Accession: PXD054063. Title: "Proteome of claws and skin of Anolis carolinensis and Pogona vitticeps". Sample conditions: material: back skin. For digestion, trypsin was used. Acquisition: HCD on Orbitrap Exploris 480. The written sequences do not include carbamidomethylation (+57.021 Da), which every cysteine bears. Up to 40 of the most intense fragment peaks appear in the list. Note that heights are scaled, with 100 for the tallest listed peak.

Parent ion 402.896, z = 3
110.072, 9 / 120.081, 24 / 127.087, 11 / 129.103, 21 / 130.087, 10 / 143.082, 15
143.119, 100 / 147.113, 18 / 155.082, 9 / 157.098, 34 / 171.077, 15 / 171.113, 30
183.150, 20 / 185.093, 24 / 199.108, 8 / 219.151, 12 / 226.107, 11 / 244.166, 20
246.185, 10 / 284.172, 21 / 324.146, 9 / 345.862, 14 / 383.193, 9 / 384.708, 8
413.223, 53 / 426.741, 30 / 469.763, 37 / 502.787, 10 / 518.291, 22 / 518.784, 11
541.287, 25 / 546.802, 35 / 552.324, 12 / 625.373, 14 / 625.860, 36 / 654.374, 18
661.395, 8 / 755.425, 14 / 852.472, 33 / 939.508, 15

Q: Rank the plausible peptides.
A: AVPSPTIAWHK
Probability: 99%

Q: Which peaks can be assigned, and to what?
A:
m/z 110.072: H immonium
m/z 129.103: y1-H2O
m/z 130.087: y1-NH3
m/z 143.119: a2
m/z 147.113: y1
m/z 157.098: PS-CO internal
m/z 171.113: b2
m/z 185.093: PS internal
m/z 199.108: PT internal
m/z 284.172: y2
m/z 324.146: WH internal
m/z 383.193: PSPT internal
m/z 426.741: y7^2+
m/z 518.784: y9^2+
m/z 541.287: y4
m/z 654.374: y5
m/z 755.425: y6
m/z 852.472: y7
m/z 939.508: y8

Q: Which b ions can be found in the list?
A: b2.